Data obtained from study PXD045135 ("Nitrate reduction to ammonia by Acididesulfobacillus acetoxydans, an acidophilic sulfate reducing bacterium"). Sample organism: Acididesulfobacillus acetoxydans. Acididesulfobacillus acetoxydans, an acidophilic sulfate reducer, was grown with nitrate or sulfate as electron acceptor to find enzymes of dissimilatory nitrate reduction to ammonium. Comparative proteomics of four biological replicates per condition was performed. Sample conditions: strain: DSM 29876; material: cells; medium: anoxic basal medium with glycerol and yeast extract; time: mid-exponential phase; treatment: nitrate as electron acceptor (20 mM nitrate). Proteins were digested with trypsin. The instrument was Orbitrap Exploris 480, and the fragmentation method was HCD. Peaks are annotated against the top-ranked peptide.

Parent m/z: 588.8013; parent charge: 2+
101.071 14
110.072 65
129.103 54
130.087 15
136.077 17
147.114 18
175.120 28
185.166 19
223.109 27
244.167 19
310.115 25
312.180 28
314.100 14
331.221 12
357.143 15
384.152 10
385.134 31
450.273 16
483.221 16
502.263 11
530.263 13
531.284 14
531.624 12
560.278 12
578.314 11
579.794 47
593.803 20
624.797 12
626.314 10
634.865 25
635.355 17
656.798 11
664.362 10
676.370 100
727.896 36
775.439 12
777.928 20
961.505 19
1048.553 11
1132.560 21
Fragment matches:
- a1, 101.071
- y1-H2O, 129.103
- y1-NH3, 130.087
- y1, 147.114
- b3-NH3, 314.100
- b4-H2O, 384.152
- b4-NH3, 385.134
- y4, 450.273
- b5-H2O, 483.221
- internal PEFGV, 530.263
- precursor-H2O^2, 579.794
- y6, 676.370
- y7, 775.439
- y9, 961.505
Call: QSDAVPEFGVK
Estimated confidence: confident, 99%
Runners-up: none close
Modifications: none | Calculated monoisotopic mass: 1175.5823 Da | Error: +4.9 ppm | Share of listed intensity explained: 43% | Cleavages seen: 5 of 10 | Taxon: Acididesulfobacillus acetoxydans | Observed mass: 1175.588 Da